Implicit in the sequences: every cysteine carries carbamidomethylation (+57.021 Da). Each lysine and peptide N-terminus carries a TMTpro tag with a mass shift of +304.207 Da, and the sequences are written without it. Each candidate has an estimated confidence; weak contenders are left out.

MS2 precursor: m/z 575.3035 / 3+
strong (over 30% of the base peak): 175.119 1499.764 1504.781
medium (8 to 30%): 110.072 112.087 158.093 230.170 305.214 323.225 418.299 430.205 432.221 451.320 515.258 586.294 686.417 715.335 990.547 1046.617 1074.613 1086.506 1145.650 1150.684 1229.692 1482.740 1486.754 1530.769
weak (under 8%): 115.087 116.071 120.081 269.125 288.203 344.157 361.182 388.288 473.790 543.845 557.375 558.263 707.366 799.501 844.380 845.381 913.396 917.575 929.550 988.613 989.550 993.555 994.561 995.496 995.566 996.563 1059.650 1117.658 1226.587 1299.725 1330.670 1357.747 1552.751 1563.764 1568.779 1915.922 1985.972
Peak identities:
175.12	y1
361.18	y3
432.22	y4
418.30	b1
1074.61	b6
1145.65	b7
158.09	y1-17
344.16	y3-17
515.26	y5-64
586.29	y6-64
715.34	y7-64
844.38	y8-64
1086.51	y10-64
557.38	b2-17
686.42	b3-17
799.50	b4-17
1299.73	b9-64
1046.62	a6
1117.66	a7
112.09	immonium R-17
305.21	whole tag
845.38	y8-64 isotope
Call: IRELEEAM(+15.99)AGER (confidence 99%)
Molecular formula: C65[13C]7H123N19[15N]2O25S | Calculated monoisotopic mass: 1722.8895 Da | Mass error: -0.5 ppm | Share of listed intensity explained: 34% | Bonds covered: 6 of 11 | Observed mass: 1722.889 Da

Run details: The sample was taken from Homo sapiens. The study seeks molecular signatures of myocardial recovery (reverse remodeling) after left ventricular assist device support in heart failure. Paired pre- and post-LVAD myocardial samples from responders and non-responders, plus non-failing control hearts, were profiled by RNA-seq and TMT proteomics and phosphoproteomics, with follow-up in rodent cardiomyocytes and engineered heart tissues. The proteins were cleaved with trypsin. What were the spectra measured on? Q Exactive HF-X. Charge deconvolution was applied to those fragments whose charge was readable.